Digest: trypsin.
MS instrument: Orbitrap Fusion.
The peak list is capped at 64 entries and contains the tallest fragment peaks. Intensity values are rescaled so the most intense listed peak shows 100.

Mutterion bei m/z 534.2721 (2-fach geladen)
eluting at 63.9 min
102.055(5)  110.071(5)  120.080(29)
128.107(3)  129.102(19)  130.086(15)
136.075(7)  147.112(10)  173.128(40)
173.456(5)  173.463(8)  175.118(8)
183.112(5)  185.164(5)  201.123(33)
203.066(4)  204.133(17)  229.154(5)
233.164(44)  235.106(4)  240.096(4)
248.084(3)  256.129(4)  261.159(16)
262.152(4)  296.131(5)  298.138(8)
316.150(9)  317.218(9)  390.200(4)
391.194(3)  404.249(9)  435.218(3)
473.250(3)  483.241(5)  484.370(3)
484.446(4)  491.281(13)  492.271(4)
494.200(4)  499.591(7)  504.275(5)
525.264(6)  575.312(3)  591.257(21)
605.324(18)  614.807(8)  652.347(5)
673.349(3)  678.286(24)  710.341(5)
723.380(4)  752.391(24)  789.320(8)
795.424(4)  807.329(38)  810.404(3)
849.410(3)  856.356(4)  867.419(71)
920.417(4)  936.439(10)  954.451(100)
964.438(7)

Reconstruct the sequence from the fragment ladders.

A precursor at m/z 534.2721 with charge 2+ means a neutral mass of 1066.530 Da.

y series, reading in from the C-terminus, initial value water plus a proton (19.018):
y1 147.112: +128.094 = K
y2 204.133: +57.021 = G
y3 317.218: +113.085 = L/I
y4 404.249: +87.031 = S
y5 491.281: +87.032 = S
y6 605.324: +114.043 = N
y7 752.391: +147.067 = F
y8 867.419: +115.028 = D
y9 954.451: +87.032 = S
Subtracting the last y ion from MH+: 113.09 = L/I

b series | from N-terminus | start H+ (1.007):
b2 201.123: +200.116 = a gap that may be L/I + S, or T + V (this step gives no order)
b3 316.150: +115.027 = D

The peptide that matches is ISDFNSSLGK, with a calculated mass of 1066.529 Da. Telling L from I takes more than these masses.

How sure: very strong, 99%
Fragment matches: 147.112 -> y1 +K; 204.133 -> y2 +G; 317.218 -> y3 +L; 404.249 -> y4 +S; 491.281 -> y5 +S; 605.324 -> y6 +N; 752.391 -> y7 +F; 867.419 -> y8 +D; 954.451 -> y9 +S; 201.123 -> b2 +IS; 316.150 -> b3 +D; 129.102 -> y1-H2O; 130.086 -> y1-NH3; 849.410 -> y8-H2O; 936.439 -> y9-H2O; 183.112 -> b2-H2O; 298.138 -> b3-H2O; 173.128 -> a2; 525.264 -> precursor-H2O++; 203.066 -> SD internal; 120.080 -> immonium F